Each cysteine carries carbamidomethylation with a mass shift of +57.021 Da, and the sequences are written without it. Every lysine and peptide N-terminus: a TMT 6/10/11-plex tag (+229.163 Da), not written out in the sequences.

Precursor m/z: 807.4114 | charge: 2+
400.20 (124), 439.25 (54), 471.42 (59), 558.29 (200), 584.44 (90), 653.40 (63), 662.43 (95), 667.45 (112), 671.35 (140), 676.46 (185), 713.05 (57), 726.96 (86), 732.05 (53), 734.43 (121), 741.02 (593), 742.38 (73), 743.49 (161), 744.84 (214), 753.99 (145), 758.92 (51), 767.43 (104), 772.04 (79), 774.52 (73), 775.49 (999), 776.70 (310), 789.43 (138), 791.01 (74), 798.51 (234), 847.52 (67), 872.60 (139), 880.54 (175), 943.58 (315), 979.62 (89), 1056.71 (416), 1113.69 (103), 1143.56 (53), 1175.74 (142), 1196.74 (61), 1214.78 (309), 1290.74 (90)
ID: QLLCGAAIGTHED
Estimated probability: 0.99
Theoretical neutral mass: 1612.8082 Da
Matched intensity: 48%
Cleavages seen: 9 of 12
Specificity: one end was not made by the enzyme
Annotated peaks:
| m/z | ion |
|---|---|
| 400.20 | y3 |
| 558.29 | y5 |
| 671.35 | y6 |
| 742.38 | y7 |
| 1143.56 | y11 |
| 471.42 | b2 |
| 584.44 | b3 |
| 872.60 | b6 |
| 943.58 | b7 |
| 1056.71 | b8 |
| 1113.69 | b9 |
| 1214.78 | b10 |
| 676.46 | b11^2+ |
| 741.02 | b12^2+ |
| 653.40 | y6-H2O |
| 1196.74 | b10-H2O |
| 798.51 | precursor-H2O^2+ |

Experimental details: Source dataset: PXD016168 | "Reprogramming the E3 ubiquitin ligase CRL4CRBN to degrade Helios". The sample is from Homo sapiens. Sample conditions: run type: fraction series; strain: Jurkat; material: cells; health: T-cell acute lymphoblastic leukemia cell line; time: 4 hours; tmt channels: vehicle (DMSO) x3, ALV1 1 µM, ALV2 1 µM; fraction: 20. Protein cleavage by trypsin. MS2 spectra: CID, acquired on Orbitrap Fusion Lumos. Low-resolution MS/MS; allow 0.5 m/z on fragment masses.